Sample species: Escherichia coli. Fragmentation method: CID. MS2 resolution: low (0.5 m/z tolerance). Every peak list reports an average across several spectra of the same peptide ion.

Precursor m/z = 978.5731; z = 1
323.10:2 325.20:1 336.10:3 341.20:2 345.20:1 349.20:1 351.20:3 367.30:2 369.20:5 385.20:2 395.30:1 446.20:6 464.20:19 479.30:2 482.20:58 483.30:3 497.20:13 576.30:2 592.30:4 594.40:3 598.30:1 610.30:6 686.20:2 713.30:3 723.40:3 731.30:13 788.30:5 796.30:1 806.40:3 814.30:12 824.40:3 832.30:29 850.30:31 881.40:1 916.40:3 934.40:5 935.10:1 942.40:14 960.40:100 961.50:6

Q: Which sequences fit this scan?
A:
- PGTIKPHTK | confident

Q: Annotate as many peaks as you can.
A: 351.20: b4-H2O, 464.20: y4-H2O, 479.30: b5-H2O, 482.20: y4, 483.30: y4 M+1, 497.20: b5, 576.30: b6-H2O, 610.30: y5, 713.30: b7-H2O, 723.40: y6, 731.30: b7, 814.30: b8-H2O, 824.40: y7, 832.30: b8, 960.40: prec-H2O